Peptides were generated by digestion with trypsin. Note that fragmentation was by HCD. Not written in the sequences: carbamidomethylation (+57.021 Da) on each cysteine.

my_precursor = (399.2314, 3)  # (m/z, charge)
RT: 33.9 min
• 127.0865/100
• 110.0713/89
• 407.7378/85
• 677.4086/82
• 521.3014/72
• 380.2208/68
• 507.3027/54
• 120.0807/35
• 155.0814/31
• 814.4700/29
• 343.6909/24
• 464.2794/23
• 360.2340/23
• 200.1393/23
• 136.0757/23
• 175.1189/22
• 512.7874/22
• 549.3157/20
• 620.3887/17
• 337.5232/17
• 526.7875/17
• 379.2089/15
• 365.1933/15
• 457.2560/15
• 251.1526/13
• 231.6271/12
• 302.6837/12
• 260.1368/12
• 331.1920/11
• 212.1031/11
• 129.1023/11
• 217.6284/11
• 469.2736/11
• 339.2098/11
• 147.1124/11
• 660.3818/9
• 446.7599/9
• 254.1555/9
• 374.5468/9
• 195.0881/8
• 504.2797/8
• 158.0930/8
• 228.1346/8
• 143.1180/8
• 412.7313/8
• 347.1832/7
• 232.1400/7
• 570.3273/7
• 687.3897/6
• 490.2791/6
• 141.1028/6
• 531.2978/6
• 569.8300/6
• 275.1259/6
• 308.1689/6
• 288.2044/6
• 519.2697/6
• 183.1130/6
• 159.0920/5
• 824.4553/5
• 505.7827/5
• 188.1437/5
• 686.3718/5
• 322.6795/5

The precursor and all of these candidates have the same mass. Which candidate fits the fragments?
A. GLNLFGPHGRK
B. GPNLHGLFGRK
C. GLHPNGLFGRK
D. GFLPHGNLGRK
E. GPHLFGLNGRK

The answer is B, GPNLHGLFGRK.

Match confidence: 90%
Fragment annotation:
- y1, 147.1124
- y3, 360.2340
- y4, 507.3027
- y4(2+), 254.1555
- y5, 620.3887
- y6, 677.4086
- y6(2+), 339.2098
- y7, 814.4700
- y7(2+), 407.7378
- y8(2+), 464.2794
- y9(2+), 521.3014
- y10(2+), 569.8300
- y10(3+), 380.2208
- b2, 155.0814
- b5, 519.2697
- b5(2+), 260.1368
- y1-18, 129.1023
- y4-17, 490.2791
- y6-17, 660.3818
- y9-17(2+), 512.7874
- a2, 127.0865
- int. HG, 195.0881
- int. NL-28, 200.1393
- int. PN, 212.1031
- int. NL, 228.1346
- int. LH, 251.1526
- int. LHG, 308.1689
- int. NLH, 365.1933
- imm H, 110.0713
- imm F, 120.0807
- y10(2+) 13C, 570.3273